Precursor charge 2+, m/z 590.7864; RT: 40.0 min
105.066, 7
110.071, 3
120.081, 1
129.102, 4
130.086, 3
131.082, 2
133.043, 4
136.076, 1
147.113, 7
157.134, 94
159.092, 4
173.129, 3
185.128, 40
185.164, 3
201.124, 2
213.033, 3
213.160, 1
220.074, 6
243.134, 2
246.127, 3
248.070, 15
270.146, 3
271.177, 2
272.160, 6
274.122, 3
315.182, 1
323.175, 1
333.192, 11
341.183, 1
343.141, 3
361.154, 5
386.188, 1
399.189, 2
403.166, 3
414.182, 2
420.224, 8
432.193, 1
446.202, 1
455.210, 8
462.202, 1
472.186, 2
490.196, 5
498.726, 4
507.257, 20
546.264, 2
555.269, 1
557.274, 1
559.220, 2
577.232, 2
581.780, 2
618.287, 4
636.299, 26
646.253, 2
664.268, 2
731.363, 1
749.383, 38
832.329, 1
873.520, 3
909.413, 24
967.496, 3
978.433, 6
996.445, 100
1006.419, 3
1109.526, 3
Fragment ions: 147.113: y1, 333.192: y2, 420.224: y3, 507.257: y4, 636.299: y5, 749.383: y6, 909.413: y7, 455.210: y7^2, 996.445: y8, 498.726: y8^2, 1109.526: y9, 555.269: y9^2, 185.128: b2, 272.160: b3, 432.193: b4, 129.102: y1-18, 130.086: y1-17, 315.182: y2-18, 618.287: y5-18, 446.202: y7-18^2, 978.433: y8-18, 546.264: y9-18^2, 414.182: b4-18, 157.134: a2, 581.780: prec-18^2, 173.129: int LS-28, 201.124: int LS, 220.074: int SC[+57.0215]-28, 243.134: int LE, 246.127: int C[+57.0215]L-28, 248.070: int SC[+57.0215], 274.122: int C[+57.0215]L, 343.141: int LSC[+57.0215]-18, 361.154: int LSC[+57.0215], 403.166: int C[+57.0215]LE, 490.196: int SC[+57.0215]LE, 133.043: imm. C(cam), 159.092: imm. W
Suggested sequence: ALSC[+57.0215]LESSWK
How sure: firm
Mods: carbamidomethylation on C4
Formula: C51H81N13O17S
Mass error: -1.0 ppm
Observed mass: 1179.558 Da

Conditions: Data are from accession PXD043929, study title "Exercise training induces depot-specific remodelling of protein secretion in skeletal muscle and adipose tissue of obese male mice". Sample organism: Mus musculus. Whole EDL and soleus muscles or 20-30 mg adipose explants incubated 4 h in carbogenated serum-free EX-CELL 325 PF CHO medium; medium centrifuged 300 x g and supernatant analysed by LC-MS/MS on LTQ Orbitrap Elite or Q Exactive HF. Experimental condition: material: visceral (epididymal) adipose tissue explant secretome; treatment: exercise training; health: obese; medium: EX-CELL 325 PF CHO serum-free medium. Enzymatic digestion was performed using trypsin.